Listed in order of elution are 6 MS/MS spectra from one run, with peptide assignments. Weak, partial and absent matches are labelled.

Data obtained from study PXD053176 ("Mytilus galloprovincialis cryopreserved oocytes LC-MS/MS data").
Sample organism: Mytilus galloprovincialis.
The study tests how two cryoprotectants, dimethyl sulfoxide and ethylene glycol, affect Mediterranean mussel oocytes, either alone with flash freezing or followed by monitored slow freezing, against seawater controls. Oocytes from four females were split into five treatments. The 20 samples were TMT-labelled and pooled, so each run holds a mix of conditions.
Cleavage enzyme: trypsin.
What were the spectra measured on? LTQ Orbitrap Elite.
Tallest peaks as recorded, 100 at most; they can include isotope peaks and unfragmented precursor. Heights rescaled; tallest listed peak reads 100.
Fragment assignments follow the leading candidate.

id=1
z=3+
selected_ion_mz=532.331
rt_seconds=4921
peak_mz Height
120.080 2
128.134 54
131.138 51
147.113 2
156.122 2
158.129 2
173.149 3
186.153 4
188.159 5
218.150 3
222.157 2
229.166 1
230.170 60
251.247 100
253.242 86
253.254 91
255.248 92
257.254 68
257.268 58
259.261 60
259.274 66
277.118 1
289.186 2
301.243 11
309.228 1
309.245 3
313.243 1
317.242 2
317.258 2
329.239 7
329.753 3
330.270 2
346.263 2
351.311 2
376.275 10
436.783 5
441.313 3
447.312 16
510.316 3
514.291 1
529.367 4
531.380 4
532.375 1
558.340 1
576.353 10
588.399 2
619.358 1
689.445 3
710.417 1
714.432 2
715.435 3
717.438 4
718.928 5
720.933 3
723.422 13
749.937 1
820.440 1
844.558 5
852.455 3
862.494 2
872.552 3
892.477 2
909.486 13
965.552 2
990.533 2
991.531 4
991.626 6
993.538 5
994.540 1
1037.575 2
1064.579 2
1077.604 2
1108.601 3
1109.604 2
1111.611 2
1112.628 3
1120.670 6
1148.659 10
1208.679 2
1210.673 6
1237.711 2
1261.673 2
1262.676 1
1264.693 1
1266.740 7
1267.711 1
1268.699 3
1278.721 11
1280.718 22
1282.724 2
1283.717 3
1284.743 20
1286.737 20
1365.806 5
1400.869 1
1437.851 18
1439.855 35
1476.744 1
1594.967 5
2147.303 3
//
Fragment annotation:
376.28	y1
447.31	y2
576.35	y3
723.42	y4
852.46	y5
909.49	y6
1266.74	y7
329.24	b1
872.55	b4
436.78	b4++
510.32	b5++
1148.66	b6
558.34	y3-H2O
301.24	a1
844.56	a4
1120.67	a6
1594.97	p
120.08	immonium F
230.17	whole tag
128.13	tag reporter
131.14	tag reporter
What it could be:
#1 (tmt)-VK(tmt)GEFEAK(tmt) (confidence 0.90)

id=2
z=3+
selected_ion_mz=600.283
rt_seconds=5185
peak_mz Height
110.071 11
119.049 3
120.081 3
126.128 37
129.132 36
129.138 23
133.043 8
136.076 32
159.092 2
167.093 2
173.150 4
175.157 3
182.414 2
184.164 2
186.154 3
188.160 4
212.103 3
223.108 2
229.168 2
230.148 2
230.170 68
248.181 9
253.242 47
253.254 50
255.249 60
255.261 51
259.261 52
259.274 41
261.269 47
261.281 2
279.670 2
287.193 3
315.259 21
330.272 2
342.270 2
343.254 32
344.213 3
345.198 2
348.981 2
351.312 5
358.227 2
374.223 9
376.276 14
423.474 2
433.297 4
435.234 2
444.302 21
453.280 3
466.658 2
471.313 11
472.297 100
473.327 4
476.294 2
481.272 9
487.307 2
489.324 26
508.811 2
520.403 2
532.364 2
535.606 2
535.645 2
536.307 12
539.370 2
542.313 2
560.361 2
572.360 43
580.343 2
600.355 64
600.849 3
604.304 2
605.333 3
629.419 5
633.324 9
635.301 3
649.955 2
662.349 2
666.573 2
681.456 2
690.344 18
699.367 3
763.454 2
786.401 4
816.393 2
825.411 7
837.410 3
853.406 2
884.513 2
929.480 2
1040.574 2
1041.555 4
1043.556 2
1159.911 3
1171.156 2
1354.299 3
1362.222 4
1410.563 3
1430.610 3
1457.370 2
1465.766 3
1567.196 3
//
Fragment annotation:
376.28	y1
536.31	y2
699.37	y3
786.40	y4
287.19	b1
374.22	b2
633.32	b4
690.34	b5
853.41	b6
662.35	a5
825.41	a6
133.04	immonium C(cam)
136.08	immonium Y
230.17	whole tag
126.13	tag reporter
129.13	tag reporter
129.14	tag reporter
What it could be:
#1 (tmt)-GSVC(cam)GYC(cam)SYC(cam)K(tmt) (confidence 0.90)

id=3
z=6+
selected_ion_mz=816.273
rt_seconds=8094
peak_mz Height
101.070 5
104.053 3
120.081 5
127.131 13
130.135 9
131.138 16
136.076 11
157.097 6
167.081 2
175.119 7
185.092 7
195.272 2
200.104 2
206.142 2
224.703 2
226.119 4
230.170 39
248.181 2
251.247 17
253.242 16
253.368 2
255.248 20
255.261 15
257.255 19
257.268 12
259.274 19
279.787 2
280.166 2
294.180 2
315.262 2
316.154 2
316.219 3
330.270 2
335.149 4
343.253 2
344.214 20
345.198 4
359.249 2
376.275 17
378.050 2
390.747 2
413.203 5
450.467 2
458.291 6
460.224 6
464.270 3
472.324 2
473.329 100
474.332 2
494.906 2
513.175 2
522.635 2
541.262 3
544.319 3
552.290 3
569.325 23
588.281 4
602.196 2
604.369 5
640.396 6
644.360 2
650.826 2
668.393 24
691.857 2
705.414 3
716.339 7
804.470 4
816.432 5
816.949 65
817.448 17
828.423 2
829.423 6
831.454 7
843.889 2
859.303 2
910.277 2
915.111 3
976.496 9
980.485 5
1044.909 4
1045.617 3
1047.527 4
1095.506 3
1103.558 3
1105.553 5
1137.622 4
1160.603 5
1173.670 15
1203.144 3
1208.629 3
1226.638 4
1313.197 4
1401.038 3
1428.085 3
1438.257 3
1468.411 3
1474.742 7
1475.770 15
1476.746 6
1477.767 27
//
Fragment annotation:
376.28	y1
473.33	y2
604.37	y3
344.21	b1
569.33	b3
668.39	b4
831.45	b5
1103.56	b8
359.25	y1-NH3
316.22	a1
640.40	a4
413.20	internal PSLD
541.26	internal PSLDQ
101.07	immonium Q
104.05	immonium M
136.08	immonium Y
230.17	whole tag
127.13	tag reporter
130.14	tag reporter
131.14	tag reporter
474.33	y2 13C
What it could be:
#1 (tmt)-NPQVYTNGLQADVHDK(tmt)PDQLEK(tmt)PLTMQPSLDQMPK(tmt) (confidence 0.60)

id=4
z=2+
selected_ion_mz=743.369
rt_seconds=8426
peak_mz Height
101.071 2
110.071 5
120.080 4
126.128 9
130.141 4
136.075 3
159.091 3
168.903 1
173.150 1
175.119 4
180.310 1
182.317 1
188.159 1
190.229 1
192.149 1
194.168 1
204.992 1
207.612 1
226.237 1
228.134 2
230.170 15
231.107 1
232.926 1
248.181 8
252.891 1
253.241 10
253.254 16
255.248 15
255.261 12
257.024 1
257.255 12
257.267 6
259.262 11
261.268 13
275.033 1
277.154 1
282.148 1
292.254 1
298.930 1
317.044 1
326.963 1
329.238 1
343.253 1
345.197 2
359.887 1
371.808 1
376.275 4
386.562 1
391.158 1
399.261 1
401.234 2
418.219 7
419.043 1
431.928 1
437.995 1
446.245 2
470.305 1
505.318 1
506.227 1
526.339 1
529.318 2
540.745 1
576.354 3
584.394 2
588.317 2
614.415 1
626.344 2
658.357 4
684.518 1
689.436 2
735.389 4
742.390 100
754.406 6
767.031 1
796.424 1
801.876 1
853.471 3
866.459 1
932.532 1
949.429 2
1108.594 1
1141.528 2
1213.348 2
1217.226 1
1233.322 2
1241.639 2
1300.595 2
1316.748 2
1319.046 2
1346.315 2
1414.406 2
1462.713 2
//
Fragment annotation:
175.12	y1
418.22	y3
345.20	b1
446.25	b2
588.32	b4
735.39	b5
120.08	immonium F
159.09	immonium W
230.17	whole tag
126.13	tag reporter
130.14	tag reporter
What it could be:
#1 (tmt)-DTAAFFADGWR (confidence 0.75)

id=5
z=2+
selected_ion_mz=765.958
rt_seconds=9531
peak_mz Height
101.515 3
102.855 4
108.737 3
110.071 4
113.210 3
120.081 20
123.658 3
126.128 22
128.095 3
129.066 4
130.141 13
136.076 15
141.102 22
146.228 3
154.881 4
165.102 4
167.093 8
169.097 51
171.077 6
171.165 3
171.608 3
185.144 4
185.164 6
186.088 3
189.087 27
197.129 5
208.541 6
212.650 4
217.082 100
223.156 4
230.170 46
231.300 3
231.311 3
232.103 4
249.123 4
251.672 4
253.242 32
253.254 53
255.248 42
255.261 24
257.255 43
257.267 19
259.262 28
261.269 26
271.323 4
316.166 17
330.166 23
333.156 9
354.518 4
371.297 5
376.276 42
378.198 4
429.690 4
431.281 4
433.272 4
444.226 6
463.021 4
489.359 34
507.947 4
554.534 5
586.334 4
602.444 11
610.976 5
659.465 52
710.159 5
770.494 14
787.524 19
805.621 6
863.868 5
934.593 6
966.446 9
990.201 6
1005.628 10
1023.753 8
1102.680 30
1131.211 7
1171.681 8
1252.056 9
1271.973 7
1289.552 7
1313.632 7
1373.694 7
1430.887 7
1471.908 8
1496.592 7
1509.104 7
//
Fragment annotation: nothing assigned
What it could be: unknown

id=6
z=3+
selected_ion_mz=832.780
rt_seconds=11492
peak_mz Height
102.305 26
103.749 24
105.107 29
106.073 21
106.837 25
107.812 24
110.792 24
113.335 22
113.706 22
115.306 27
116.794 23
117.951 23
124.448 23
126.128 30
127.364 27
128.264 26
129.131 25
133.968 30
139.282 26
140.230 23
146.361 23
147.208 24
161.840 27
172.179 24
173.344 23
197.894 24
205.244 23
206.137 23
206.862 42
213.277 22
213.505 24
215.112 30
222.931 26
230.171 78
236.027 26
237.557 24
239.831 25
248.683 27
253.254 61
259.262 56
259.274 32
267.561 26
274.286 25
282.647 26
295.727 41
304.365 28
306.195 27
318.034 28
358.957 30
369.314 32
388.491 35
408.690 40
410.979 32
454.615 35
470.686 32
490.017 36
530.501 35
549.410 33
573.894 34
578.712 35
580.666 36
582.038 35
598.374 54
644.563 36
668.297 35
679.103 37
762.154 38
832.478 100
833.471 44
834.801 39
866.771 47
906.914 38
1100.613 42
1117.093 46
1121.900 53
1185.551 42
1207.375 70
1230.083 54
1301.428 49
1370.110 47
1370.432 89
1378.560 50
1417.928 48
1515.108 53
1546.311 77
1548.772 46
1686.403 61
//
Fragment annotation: nothing assigned
What it could be: no confident match